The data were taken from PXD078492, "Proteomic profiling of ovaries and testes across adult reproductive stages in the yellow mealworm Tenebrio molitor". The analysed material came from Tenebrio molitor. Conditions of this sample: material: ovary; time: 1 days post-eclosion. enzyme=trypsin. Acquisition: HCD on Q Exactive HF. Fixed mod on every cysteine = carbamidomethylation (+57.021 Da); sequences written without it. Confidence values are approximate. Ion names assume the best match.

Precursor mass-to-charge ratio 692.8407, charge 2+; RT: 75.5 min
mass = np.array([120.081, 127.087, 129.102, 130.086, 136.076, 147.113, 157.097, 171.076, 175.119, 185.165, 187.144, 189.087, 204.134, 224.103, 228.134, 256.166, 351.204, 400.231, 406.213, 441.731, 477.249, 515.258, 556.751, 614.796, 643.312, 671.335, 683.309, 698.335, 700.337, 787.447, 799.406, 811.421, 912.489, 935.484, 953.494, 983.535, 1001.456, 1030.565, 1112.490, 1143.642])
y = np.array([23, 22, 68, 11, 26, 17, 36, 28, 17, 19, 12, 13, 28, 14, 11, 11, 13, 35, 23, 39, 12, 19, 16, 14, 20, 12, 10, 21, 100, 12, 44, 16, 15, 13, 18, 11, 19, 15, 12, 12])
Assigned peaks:
y1 147.113
y2 204.134
y3 351.204
y5 643.312
y8 1001.456
y10++ 614.796
b1 157.097
b2 256.166
y1-NH3 130.086
y9-NH3 1112.490
y9-NH3++ 556.751
a1 129.102
imm. F 120.081
imm. Y 136.076
Sequences that fit:
* [Carbamyl]-LVQDKDEYFGK [very likely, 90%]
Modifications: carbamylation on the N-terminus; Precursor error: -0.1 ppm; Backbone bonds with an ion: 7 of 10; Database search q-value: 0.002; Source protein: Apolipophorin (GEV33_014302, A0A8J6LD42); Residues: 1067-1077; Organism: Tenebrio molitor; Observed mass: 1383.667 Da